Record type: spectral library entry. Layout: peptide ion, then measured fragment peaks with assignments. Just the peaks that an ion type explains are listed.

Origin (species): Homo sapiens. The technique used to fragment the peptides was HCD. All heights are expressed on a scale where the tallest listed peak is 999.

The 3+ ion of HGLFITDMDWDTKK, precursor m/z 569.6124
110.07 230 immonium H
120.08 133 immonium F
129.10 244 y(1)-H2O
130.09 92 y(1)-NH3
147.11 153 y(1)
159.09 223 immonium W
187.14 83 internal-IT-CO
195.09 235 b(2)
215.14 78 internal-IT
217.08 163 internal-TD
219.08 96 internal-DM-CO
230.15 167 internal-TK
247.08 128 internal-DM
275.21 79 y(2)
290.16 179 b(3)-H2O
302.11 79 internal-DW
308.17 233 b(3)
318.18 108 internal-GLF
326.18 103 b(6)-H2O^2+
335.19 57 b(6)^2+
339.18 131 y(5)^2+
362.10 55 internal-DMD
376.26 267 y(3)
396.70 69 y(6)^2+
427.25 121 a(4)
455.24 999 b(4)
462.22 240 y(7)^2+
463.15 83 internal-TDMD
491.28 281 y(4)
518.19 64 internal-DWDT
519.73 72 y(8)^2+
563.61 72 precursor-H2O^3+
563.94 84 precursor-H2O^3+ isotope
651.36 154 b(6)-H2O
669.37 116 b(6)
677.36 507 y(5)
766.39 90 b(7)-H2O
774.38 61 y(6)-H2O
784.40 676 b(7)
792.39 642 y(6)
923.43 285 y(7)
1030.47 180 b(9)
1038.46 301 y(8)
1139.51 200 y(9)
Conf.: high

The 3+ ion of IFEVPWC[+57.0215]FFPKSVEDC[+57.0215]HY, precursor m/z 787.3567
110.07 217 immonium H
120.08 641 immonium F
159.09 26 immonium W
201.12 103 internal-EV-CO
226.15 32 internal-PK
229.12 33 internal-EV
233.16 999 a(2)
249.12 92 internal-FE-CO
256.14 172 internal-PW-CO
261.16 794 b(2)
277.12 242 internal-FE
284.14 297 internal-PW
298.09 57 internal-C[+57.0215]H
301.13 28 y(2)-H2O
308.10 25 internal-C[+57.0215]F
319.14 191 y(2)
376.18 94 internal-FEV
390.20 594 b(3)
444.17 206 internal-PWC[+57.0215]
455.18 25 y(7)^2+
479.17 168 y(3)
489.27 24 b(4)
591.23 114 internal-PWC[+57.0215]F
594.19 30 y(4)
656.32 32 internal-PKSVED
723.23 51 y(5)
738.30 96 internal-PWC[+57.0215]FF
794.83 98 y(12)^2+
822.31 21 y(6)
887.87 85 y(13)^2+
909.33 75 y(7)
936.39 563 y(14)^2+
985.93 67 y(15)^2+
986.42 107 y(15)^2+ isotope
1134.48 391 y(9)
1281.55 97 y(10)
1428.63 54 y(11)
1588.63 59 y(12)
Conf.: high

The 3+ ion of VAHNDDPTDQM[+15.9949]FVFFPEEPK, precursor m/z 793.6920
110.07 47 immonium H
120.08 192 immonium F
129.10 44 y(1)-H2O
147.11 29 y(1)
171.11 19 b(2)
199.11 31 internal-PT
209.10 23 internal-AH
219.15 120 internal-FV-CO
226.15 92 y(2)-H2O
227.10 89 internal-PE
244.09 75 internal-DQ
244.17 314 y(2)
247.14 40 internal-FV
267.12 24 internal-M[+15.9949]F-CO
276.10 38 internal-QM[+15.9949]
295.11 23 internal-M[+15.9949]F
296.12 34 internal-DPT-H2O
308.17 49 b(3)
314.13 91 internal-DPT
355.20 143 y(3)-H2O
356.14 207 internal-PEE
391.13 26 internal-DQM[+15.9949]
482.16 136 internal-HNDD
503.21 42 internal-FPEE
537.24 45 b(5)
589.23 32 internal-PTDQM[+15.9949]
599.30 834 y(5)
634.26 41 b(6)-H2O
652.27 229 b(6)
746.37 490 y(6)
850.37 35 b(8)
893.44 999 y(7)
965.40 129 b(9)
992.51 298 y(8)
1093.46 37 b(10)
1240.48 45 b(11)
Conf.: high

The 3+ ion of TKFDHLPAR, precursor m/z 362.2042
110.07 107 immonium H
120.08 113 immonium F
158.09 20 y(1)-NH3
169.10 27 internal-PA
172.11 26 y(3)^2+
175.12 310 y(1)
223.16 24 internal-HL-CO
230.15 23 b(2)
246.16 34 y(2)
251.15 30 internal-HL
253.10 27 internal-DH
276.17 35 internal-KF
297.18 122 y(5)^2+
315.16 34 b(5)^2+
326.18 98 y(3)-NH3
343.21 999 y(3)
354.69 27 y(6)^2+
400.17 131 internal-FDH
428.23 121 y(7)^2+
456.30 179 y(4)
492.28 25 y(8)^2+
513.25 25 internal-FDHL
528.26 23 internal-KFDH
593.36 76 y(5)
601.32 73 a(5)
611.30 31 b(5)-H2O
629.31 236 b(5)
708.38 32 y(6)
Conf.: high

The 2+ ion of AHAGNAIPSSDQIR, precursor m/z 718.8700
175.12 64 y(1)
209.10 476 b(2)
280.14 167 b(3)
337.16 46 b(4)
416.26 80 y(3)
451.20 104 b(5)
522.24 229 b(6)
618.30 64 b(7)-NH3
635.33 330 b(7)
709.85 90 precursor-H2O^2+
710.36 168 precursor-NH3^2+
802.40 999 y(7)
915.49 208 y(8)
986.52 58 y(9)
1157.58 239 y(11)
1228.63 576 y(12)
Conf.: fairly high